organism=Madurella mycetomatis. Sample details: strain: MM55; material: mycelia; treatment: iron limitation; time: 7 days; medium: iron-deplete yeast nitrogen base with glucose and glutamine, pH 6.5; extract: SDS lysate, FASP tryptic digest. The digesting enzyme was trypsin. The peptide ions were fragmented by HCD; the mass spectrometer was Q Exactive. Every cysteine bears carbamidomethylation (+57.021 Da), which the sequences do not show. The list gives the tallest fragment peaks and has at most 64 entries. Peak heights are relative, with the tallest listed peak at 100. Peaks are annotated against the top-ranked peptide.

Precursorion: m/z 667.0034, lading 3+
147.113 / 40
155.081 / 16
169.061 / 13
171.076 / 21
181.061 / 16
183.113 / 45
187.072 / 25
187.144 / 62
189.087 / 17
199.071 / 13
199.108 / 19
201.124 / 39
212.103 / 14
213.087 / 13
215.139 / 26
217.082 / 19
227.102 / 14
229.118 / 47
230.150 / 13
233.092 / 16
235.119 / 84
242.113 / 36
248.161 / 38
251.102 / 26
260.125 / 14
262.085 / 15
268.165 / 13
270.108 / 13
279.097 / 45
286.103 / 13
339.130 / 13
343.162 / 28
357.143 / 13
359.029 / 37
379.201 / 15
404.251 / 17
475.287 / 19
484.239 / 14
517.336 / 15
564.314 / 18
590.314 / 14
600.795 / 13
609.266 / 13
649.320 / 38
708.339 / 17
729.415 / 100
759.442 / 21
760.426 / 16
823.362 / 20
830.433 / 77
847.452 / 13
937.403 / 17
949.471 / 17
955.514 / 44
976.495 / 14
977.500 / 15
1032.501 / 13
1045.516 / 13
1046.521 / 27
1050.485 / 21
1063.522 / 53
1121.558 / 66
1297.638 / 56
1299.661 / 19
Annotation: 147.113 is y(1) | 248.161 is y(2) | 475.287 is y(4) | 590.314 is y(5) | 760.426 is y(7) | 847.452 is y(8) | 976.495 is y(9) | 1063.522 is y(10) | 600.795 is y(11)++ | 1297.638 is y(12) | 649.320 is y(12)++ | 229.118 is b(2) | 230.150 is y(2)-H2O | 830.433 is y(8)-NH3 | 1045.516 is y(10)-H2O | 201.124 is a(2) | 242.113 is int TSA-H2O | 260.125 is int TSA | 343.162 is int DNL | 609.266 is int PHSESA | 977.500 is y(9) 13C
Best candidate: LDTSATIPHSESAVDNLTK 0.99
Mods: none
Monoisotopic mass: 1997.9906 Da
Protein match: Protein LSM14 B-B (MMYC01_201981, A0A175WFB3)
Taxon: Madurella mycetomatis
Precursor neutral mass: 1997.988 Da
Order taken from the database: L1-D2, T3-I7, A13-V14, N16-L17
Apparently also in the isolation window: YDTPEPDLTGVK (2+), giving 279.097 is b(2) | 404.251 is y(4) | 517.336 is y(5) | 729.415 is y(7) | 955.514 is y(9)